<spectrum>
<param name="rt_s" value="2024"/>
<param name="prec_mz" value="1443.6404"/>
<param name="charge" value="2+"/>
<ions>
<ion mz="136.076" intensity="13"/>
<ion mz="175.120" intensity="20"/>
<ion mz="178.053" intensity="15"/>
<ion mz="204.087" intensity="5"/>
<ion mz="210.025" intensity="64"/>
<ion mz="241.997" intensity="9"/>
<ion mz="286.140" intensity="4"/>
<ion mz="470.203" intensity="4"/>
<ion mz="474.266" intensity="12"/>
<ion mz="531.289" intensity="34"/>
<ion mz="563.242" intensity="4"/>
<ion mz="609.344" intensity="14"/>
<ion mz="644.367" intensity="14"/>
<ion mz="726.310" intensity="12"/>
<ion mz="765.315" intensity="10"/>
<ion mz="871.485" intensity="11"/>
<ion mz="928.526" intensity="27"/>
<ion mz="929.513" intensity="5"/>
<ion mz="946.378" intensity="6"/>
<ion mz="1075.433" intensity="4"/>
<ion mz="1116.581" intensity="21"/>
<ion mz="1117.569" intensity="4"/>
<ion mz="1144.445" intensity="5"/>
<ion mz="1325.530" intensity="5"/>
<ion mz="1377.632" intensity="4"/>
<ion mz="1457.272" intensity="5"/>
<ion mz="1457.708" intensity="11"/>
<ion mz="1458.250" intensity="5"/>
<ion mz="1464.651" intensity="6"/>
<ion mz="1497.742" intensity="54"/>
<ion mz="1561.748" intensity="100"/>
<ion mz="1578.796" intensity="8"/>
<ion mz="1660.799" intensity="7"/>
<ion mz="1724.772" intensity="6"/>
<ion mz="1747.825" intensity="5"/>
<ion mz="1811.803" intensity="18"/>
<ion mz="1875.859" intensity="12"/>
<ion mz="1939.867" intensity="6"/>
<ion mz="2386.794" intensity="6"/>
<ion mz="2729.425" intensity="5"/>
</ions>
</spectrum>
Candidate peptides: {"DLGYGGYGYESYPSGGM[+15.9949]GMGGGLLGGIER": "90%"}
PTMs: oxidation on M17 | Elemental formula: C125H184N32O43S2 | Calculated monoisotopic mass: 2885.2636 Da | Precursor mass error: +0.9 ppm | Intensity explained: 63% | Cleavages seen: 13 of 28 | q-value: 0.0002 | Protein: Hsp20/alpha crystallin superfamily protein (ACA1_209250, L8GZP5) | Residues: 169-197 | Observed mass: 2885.266 Da
Peaks accounted for:
1561.75  y(17)
1497.74  y(17)-CH4SO
531.29  y(5)
928.53  y(10)
1116.58  y(12)
175.12  y(1)
644.37  y(6)
136.08  imm Y
474.27  y(4)
726.31  b(7)
871.49  y(9)
765.32  b(8)-H2O
1660.80  y(18)-CH4SO
946.38  b(9)
1144.45  b(11)-H2O
1325.53  b(12)
1377.63  y(28)-NH3 2+
1075.43  b(10)
286.14  b(3)
563.24  b(6)

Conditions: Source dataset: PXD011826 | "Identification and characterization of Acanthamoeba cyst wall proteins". The sample under study is from Acanthamoeba castellanii str. Neff. The sample: strain: Neff; material: purified mature cyst walls. Digestion was done with trypsin.